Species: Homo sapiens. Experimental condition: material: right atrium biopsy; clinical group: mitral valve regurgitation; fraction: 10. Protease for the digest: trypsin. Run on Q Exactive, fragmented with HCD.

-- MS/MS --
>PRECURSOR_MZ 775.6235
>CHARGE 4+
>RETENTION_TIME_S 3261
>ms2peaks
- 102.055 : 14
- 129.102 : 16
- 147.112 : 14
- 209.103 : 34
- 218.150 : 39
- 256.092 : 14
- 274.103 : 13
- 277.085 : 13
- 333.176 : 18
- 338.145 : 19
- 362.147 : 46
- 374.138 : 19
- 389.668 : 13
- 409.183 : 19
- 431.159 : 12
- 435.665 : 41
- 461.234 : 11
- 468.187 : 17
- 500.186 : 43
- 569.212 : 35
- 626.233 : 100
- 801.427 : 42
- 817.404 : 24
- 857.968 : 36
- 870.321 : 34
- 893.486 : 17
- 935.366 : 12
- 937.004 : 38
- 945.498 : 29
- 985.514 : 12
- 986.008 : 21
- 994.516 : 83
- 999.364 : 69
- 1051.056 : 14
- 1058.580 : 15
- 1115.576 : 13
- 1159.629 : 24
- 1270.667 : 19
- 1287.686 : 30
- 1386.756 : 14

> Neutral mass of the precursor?
3098.465 Da, obtained as 4 × (m/z − 1.00728).

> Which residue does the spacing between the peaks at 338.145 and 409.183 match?
Difference 71.038, in line with alanine (A) (residue mass 71.037).

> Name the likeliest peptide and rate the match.
AHEAC[Carbamidomethyl]GPM[Oxidation]EIDSALNTVQTLKNELQDAK - very strong

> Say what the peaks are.
147.112 is y1; 218.150 is y2; 333.176 is y3; 461.234 is y4; 817.404 is y7; 945.498 is y8; 1058.580 is y9; 1159.629 is y10; 1287.686 is y11; 1386.756 is y12; 801.427 is y14^2; 857.968 is y15^2; 893.486 is y16^2; 937.004 is y17^2; 994.516 is y18^2; 1051.056 is y19^2; 1115.576 is y20^2; 209.103 is b2; 338.145 is b3; 409.183 is b4; 569.212 is b5; 626.233 is b6; 362.147 is b7^2; 870.321 is b8; 435.665 is b8^2; 999.364 is b9; 500.186 is b9^2; 129.102 is y1-H2O; 1270.667 is y11-NH3; 985.514 is y18-H2O^2; 986.008 is y18-NH3^2; 935.366 is b9-CH4SO; 256.092 is internal DSA-H2O; 274.103 is internal DSA; 277.085 is internal M[Oxidation]E; 374.138 is internal PM[Oxidation]E; 431.159 is internal GPM[Oxidation]E; 102.055 is immonium E